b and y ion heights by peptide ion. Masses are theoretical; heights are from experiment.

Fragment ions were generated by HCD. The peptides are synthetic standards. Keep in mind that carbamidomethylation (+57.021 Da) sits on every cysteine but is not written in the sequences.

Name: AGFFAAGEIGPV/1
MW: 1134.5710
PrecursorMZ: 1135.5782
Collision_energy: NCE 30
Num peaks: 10
215.139 100 y2
272.160 61 y3
276.134 42 b3
385.245 19 y4
423.203 49 b4
494.240 99 b5
565.277 57 b6
622.298 28 b7
751.341 96 b8
864.425 18 b9

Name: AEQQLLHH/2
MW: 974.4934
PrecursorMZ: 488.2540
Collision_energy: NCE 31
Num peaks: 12
156.077 100 y1
201.087 66 b2
293.136 54 y2
329.146 15 b3
388.214 13 y6^2
406.220 46 y3
457.204 10 b4
519.304 52 y4
570.288 8 b5
647.362 25 y5
775.421 34 y6
904.464 8 y7

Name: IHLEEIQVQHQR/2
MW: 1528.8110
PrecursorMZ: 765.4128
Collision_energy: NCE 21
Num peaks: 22
175.119 16 y1
251.150 89 b2
303.178 33 y2
364.234 51 b3
440.236 43 y3
493.277 22 b4
568.295 46 y4
622.320 36 b5
640.341 87 y10^2
667.363 38 y5
708.871 86 y11^2
735.404 49 b6
795.422 60 y6
863.462 33 b7
908.506 35 y7
962.531 36 b8
1037.549 30 y8
1090.589 33 b9
1166.591 71 y9
1227.648 14 b10
1279.675 100 y10
1355.707 11 b11

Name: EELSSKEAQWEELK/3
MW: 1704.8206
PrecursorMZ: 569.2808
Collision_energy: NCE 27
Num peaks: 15
147.113 5 y1
259.092 14 b2
260.197 8 y2
352.684 4 y5^2
389.239 4 y3
518.282 12 y4
580.801 12 y9^2
624.317 36 y10^2
667.833 100 y11^2
704.361 38 y5
724.375 51 y12^2
788.896 3 y13^2
832.420 8 y6
903.457 7 y7
1032.500 7 y8

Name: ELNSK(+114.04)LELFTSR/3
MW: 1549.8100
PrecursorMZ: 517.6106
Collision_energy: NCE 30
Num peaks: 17
175.119 10 y1
243.134 17 b2
255.637 8 y4^2
262.151 12 y2
312.179 5 y5^2
363.199 48 y3
444.209 8 b4
510.267 100 y4
554.311 5 y8^2
597.828 6 y9^2
623.351 67 y5
654.849 6 y10^2
686.347 6 b5
752.394 44 y6
799.431 6 b6
865.478 20 y7
928.473 10 b7

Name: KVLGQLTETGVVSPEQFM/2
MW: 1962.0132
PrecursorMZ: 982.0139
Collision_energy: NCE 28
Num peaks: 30
150.058 11 y1
228.171 3 b2
297.127 25 y2
341.255 7 b3
425.185 17 y3
514.293 2 b10^2
526.335 6 b5
554.228 4 y4
563.827 6 b11^2
613.361 4 b12^2
639.419 14 b6
651.281 100 y5
656.877 7 b13^2
705.404 3 b14^2
738.313 64 y6
740.466 10 b7
769.925 3 b15^2
833.954 8 b16^2
837.381 7 y7
869.509 17 b8
907.488 23 b17^2
936.450 1 y8
970.557 16 b9
993.471 4 y9
1027.578 10 b10
1094.519 3 y10
1126.647 41 b11
1225.715 73 b12
1312.747 61 b13
1538.842 2 b15

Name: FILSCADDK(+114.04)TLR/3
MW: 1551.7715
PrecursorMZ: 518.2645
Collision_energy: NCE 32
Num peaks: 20
175.119 20 y1
261.160 45 b2
288.203 13 y2
316.198 2 y4^2
373.711 2 y5^2
374.244 2 b3
389.251 30 y3
431.225 1 y6^2
466.743 5 y7^2
546.759 58 y8^2
590.275 68 y9^2
621.307 1 b5
631.389 30 y4
646.817 41 y10^2
703.359 4 y11^2
746.416 34 y5
861.442 80 y6
932.480 100 y7
1092.510 40 y8
1179.542 36 y9

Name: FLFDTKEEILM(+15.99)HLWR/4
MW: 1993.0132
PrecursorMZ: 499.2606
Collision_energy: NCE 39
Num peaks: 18
175.119 45 y1
261.160 27 b2
306.174 32 y4^2
361.198 65 y2
379.692 5 y5^2
436.234 16 y6^2
474.282 77 y3
492.776 11 y7^2
557.297 13 y8^2
611.341 100 y4
621.819 4 y9^2
685.866 10 y10^2
736.390 4 y11^2
758.377 26 y5
871.461 24 y6
984.545 11 y7
1113.587 11 y8
1242.630 5 y9